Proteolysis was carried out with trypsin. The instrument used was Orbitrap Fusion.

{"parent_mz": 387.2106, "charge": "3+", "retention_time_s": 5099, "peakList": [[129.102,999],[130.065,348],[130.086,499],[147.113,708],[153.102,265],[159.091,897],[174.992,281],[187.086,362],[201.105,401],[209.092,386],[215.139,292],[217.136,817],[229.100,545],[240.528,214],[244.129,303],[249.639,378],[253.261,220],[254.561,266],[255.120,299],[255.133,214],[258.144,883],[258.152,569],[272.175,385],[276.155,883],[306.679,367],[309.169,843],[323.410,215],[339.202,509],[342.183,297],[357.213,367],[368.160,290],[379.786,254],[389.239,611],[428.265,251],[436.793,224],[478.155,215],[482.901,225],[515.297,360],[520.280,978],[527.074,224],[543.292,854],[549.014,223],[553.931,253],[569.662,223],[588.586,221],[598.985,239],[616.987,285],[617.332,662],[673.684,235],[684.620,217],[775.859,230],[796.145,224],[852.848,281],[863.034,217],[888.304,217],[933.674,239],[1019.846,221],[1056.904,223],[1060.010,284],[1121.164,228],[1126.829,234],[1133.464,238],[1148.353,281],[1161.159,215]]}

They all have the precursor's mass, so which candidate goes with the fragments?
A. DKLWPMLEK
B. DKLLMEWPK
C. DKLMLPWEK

Result: A, DKLWPMLEK. The matched b and y ions number 9 for A, 3 for B and 4 for C.

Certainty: 99%
Peaks accounted for: 129.102 is y1-H2O | 130.086 is y1-NH3 | 147.113 is y1 | 159.091 is imm W | 244.129 is b2 | 258.144 is y2-H2O | 276.155 is y2 | 309.169 is y5++ | 339.202 is b3-H2O | 342.183 is int. PML | 357.213 is b3 | 389.239 is y3 | 428.265 is int. KLW | 515.297 is a4 | 520.280 is y4 | 543.292 is b4 | 617.332 is y5